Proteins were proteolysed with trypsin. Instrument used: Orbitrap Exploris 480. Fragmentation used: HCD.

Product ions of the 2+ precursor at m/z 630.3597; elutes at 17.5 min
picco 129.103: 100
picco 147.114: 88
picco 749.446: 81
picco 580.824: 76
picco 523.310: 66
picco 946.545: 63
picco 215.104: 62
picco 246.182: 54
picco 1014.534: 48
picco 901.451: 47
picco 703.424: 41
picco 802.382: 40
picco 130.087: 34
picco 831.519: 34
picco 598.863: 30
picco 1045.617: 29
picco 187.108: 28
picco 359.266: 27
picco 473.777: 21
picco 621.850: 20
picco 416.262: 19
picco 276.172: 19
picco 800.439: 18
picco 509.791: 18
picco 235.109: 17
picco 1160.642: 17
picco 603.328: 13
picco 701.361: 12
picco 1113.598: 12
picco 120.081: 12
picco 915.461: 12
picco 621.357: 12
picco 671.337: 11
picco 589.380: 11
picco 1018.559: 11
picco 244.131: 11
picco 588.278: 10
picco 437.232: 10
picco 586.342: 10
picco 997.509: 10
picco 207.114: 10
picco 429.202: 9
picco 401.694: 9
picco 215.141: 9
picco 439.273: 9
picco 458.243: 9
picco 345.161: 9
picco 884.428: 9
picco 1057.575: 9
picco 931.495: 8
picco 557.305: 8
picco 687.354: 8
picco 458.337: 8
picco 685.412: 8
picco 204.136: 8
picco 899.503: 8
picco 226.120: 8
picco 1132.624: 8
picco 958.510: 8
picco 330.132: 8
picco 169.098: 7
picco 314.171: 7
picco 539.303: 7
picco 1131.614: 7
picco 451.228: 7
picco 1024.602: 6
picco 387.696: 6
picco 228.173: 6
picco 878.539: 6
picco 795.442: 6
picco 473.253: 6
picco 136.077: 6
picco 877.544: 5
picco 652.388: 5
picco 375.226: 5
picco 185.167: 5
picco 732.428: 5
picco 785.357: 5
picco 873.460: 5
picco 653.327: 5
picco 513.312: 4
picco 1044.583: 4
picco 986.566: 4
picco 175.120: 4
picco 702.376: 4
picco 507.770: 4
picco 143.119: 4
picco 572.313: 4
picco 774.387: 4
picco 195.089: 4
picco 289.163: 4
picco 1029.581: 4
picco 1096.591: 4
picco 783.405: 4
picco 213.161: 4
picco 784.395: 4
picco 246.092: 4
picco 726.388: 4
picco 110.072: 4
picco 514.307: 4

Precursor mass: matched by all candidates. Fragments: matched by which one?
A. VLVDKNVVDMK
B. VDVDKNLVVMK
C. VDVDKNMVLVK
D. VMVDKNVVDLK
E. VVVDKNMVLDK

Candidate C: VDVDKNMVLVK. Counting the matched b and y ions gives 6 for A, 17 for B, 26 for C, 8 for D and 6 for E.

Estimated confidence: firm
Fragment matches: {"129.103": "y1-18", "130.087": "y1-17", "147.114": "y1", "185.167": "int(VL-28)", "187.108": "a2", "213.161": "int(VL)", "215.104": "b2", "228.173": "y2-18", "244.131": "int(DK)", "246.092": "int(NM)", "246.182": "y2", "314.171": "b3", "330.132": "int(DVD)", "345.161": "int(NMV)", "359.266": "y3", "401.694": "b7(2+)", "416.262": "y7(2+)", "429.202": "b4", "451.228": "b8(2+)", "458.243": "int(NMVL)", "458.337": "y4", "473.253": "int(KNMV)", "473.777": "y8(2+)", "507.770": "b9(2+)", "514.307": "y9-18(2+)", "523.310": "y9(2+)", "557.305": "b10(2+)", "572.313": "y10-17(2+)", "580.824": "y10(2+)", "589.380": "y5", "621.357": "precursor-18(2+)", "621.850": "precursor-17(2+)", "653.327": "b6-18", "671.337": "b6", "703.424": "y6", "774.387": "a7", "785.357": "b7-17", "802.382": "b7", "831.519": "y7", "873.460": "a8", "884.428": "b8-17", "901.451": "b8", "946.545": "y8", "997.509": "b9-17", "1014.534": "b9", "1045.617": "y9", "1113.598": "b10", "1160.642": "y10"}